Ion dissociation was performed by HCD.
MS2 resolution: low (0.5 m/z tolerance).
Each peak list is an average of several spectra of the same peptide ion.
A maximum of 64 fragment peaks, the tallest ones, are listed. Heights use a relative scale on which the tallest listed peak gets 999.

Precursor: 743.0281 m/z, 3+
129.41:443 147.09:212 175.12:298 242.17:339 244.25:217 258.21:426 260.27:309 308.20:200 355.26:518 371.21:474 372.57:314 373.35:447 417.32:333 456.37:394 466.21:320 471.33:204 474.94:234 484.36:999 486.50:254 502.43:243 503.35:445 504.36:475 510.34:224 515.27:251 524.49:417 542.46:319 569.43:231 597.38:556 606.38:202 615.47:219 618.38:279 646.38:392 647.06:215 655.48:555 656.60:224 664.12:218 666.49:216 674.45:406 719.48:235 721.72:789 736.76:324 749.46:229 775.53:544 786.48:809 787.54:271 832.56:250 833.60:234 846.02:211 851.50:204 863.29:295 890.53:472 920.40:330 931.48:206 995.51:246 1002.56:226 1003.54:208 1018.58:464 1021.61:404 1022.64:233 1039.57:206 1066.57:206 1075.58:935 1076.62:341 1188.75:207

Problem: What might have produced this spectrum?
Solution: HGLPNSSSASTLGGADTGLSQNR
Probability: 99%

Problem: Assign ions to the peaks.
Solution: 175.12 -> y1; 417.32 -> y3; 504.36 -> y4; 674.45 -> y6; 775.53 -> y7; 890.53 -> y8; 1018.58 -> y10; 1075.58 -> y11; 1188.75 -> y12; 308.20 -> b3; 260.27 -> b5²⁺; 606.38 -> b6; 851.50 -> b9; 1039.57 -> b11; 846.02 -> y18-H2O²⁺; 1076.62 -> y11 13C

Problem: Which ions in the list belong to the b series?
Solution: b3, b5, b6, b9 and b11.